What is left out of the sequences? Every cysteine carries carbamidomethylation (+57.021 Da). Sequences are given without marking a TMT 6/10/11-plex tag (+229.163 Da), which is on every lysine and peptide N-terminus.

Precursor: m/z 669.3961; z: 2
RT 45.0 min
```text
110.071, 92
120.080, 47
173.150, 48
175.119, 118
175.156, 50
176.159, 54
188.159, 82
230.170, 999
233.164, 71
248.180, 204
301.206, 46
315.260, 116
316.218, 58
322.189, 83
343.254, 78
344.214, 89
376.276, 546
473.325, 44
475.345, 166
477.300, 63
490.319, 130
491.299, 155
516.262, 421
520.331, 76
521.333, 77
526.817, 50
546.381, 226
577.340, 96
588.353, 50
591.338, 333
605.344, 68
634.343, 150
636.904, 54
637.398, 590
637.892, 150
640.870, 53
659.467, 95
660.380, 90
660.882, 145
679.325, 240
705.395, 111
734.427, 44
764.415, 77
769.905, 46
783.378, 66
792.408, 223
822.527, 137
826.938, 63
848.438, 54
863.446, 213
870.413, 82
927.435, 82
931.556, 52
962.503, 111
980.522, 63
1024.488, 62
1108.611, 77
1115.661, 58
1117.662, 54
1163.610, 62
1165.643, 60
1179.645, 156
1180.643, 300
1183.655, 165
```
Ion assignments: 376.276 y1 +K, 475.345 y2 +V, 546.381 y3 +A, 659.467 y4 +I, 822.527 y5 +Y, 344.214 b1 +N, 516.262 b3 +GD, 679.325 b4 +Y, 792.408 b5 +I, 863.446 b6 +A, 316.218 a1, 764.415 a5, 660.882 p-NH3^2, 230.170 tag ion
Candidate peptides: {"NGDYIAVK": "secure"}
Molecular formula: C55[13C]8H102N12[15N]2O17
Calculated monoisotopic mass: 1336.7756 Da
Cleavages seen: 6 of 7
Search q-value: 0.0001
From protein: M-phase phosphoprotein 8 (Mphosph8, Q3TYA6)
Species: Mus musculus
Precursor neutral mass: 1336.778 Da
Stretches of unproven order: G2-D3

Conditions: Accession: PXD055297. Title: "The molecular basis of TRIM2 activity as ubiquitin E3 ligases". Species in the dataset: Homo sapiens and Mus musculus. Conditions of this sample: method: TMT isobaric labelling, high pH reversed-phase fractionation, nanoLC-MS/MS DDA; fraction: fraction 11. For digestion, trypsin was used. The method of fragmentation was HCD.